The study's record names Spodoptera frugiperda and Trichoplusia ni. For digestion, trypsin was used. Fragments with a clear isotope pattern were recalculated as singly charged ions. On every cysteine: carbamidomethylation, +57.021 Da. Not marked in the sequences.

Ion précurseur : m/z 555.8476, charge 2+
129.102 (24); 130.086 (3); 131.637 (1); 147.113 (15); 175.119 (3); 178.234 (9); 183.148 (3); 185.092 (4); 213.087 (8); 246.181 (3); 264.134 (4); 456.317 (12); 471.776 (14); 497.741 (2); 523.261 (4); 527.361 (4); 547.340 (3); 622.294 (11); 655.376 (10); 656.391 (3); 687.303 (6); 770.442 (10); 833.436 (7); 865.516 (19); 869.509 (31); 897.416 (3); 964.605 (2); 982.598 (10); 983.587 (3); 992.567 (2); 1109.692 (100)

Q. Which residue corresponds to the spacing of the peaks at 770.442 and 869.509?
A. The distance between the peaks is 99.067, which fits the residue mass of valine (V), 99.068.

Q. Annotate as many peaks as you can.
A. 147.113 y1 +K | 246.181 y2 +V | 456.317 y4 +PL | 527.361 y5 +A | 656.391 y6 +E | 770.442 y7 +N | 869.509 y8 +V | 982.598 y9 +L | 655.376 b6 | 865.516 b8 +PL | 129.102 y1-H2O | 130.086 y1-NH3 | 547.340 p-NH3(2+)

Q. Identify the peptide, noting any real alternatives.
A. KLVNEAPLVK
Reliability: confident, 99%

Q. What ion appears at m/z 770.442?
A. m/z 770.442 is labelled y7, which refers to the last 7 residues (NEAPLVK), charge 1+.

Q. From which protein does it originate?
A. Chitinase domain-containing protein 1 (LOC113505597, A0A7E5WTL3, Trichoplusia ni), residues 48 to 57.

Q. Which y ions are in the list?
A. y1, y2, y4, y5, y6, y7, y8 and y9.

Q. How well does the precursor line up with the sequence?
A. Calculated m/z: 555.8477; error: -0.2 ppm.